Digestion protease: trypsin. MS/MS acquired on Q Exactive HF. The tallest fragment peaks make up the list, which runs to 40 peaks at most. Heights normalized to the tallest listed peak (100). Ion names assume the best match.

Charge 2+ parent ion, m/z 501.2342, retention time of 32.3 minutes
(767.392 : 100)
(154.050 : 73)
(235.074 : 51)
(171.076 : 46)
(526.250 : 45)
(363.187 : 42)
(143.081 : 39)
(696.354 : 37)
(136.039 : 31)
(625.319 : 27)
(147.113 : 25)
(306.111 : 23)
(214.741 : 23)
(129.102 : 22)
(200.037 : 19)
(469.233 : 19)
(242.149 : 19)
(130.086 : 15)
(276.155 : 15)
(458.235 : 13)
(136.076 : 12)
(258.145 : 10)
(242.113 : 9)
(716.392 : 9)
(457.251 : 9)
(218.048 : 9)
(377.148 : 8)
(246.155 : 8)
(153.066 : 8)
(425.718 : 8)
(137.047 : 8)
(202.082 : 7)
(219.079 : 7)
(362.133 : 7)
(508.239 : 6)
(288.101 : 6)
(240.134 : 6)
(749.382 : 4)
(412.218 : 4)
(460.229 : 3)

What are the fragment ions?
767.39 (y7) | 235.07 (b2) | 171.08 (b2-CH4SO) | 526.25 (y4) | 363.19 (y3) | 143.08 (internal AA) | 696.35 (y6) | 625.32 (y5) | 147.11 (y1) | 306.11 (b3) | 129.10 (y1-H2O) | 469.23 (parent-CH4SO++) | 242.15 (internal AAV) | 130.09 (y1-NH3) | 276.16 (y2) | 136.08 (immonium Y) | 258.15 (y2-H2O) | 242.11 (b3-CH4SO) | 377.15 (b4) | 219.08 (internal M[Oxidation]A) | 508.24 (y4-H2O) | 288.10 (b3-H2O) | 749.38 (y7-H2O) | 412.22 (b5-CH4SO)

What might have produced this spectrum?
SM[Oxidation]AAVYSEK [0.99]

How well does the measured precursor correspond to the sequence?
m/z (calc) = 501.2341; error = +0.3 ppm.

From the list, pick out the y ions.
y1, y2, y3, y4, y5, y6 and y7.

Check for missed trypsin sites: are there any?
Missed cleavages: none.

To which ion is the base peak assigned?
You are looking at y7 at m/z 767.392, which corresponds to the last 7 residues (AAVYSEK), charge 1+.